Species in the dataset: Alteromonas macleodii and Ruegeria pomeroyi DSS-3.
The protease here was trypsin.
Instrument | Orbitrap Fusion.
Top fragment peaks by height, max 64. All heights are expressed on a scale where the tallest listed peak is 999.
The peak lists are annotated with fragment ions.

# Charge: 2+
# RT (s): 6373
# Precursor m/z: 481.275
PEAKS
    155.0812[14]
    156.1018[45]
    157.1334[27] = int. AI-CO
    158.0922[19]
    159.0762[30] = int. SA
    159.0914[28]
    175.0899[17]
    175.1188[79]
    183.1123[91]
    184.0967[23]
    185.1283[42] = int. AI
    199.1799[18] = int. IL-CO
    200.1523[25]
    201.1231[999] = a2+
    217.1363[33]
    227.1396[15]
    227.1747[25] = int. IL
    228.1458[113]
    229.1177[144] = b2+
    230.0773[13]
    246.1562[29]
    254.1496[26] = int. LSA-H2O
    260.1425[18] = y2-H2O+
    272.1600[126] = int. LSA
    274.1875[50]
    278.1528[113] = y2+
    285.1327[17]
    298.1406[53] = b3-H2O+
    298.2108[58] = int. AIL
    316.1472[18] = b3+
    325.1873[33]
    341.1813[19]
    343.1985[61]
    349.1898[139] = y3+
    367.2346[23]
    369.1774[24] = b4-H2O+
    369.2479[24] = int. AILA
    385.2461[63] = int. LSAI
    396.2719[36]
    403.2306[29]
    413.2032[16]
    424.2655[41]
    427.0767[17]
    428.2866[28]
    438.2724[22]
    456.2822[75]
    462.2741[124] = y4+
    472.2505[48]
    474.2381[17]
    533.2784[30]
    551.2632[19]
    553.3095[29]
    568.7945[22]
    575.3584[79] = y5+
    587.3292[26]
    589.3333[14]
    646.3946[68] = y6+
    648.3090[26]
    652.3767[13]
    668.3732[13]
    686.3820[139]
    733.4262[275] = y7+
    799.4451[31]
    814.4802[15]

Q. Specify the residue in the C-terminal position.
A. That is lysine (K).

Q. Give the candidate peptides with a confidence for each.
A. DLSAILAMK (prob. 0.99)

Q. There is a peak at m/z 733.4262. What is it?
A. The peak at m/z 733.4262 is the ion y7+, which here means the last 7 residues (SAILAMK), charge 1+.

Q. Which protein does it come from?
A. Chromosome partitioning protein parB (parB, Q5LWG0, Ruegeria pomeroyi), residues 255 to 263.

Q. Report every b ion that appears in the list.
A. b2 and b3.

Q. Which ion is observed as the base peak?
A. m/z 201.1231, ion a2+, the first 2 residues (DL), charge 1+, minus CO.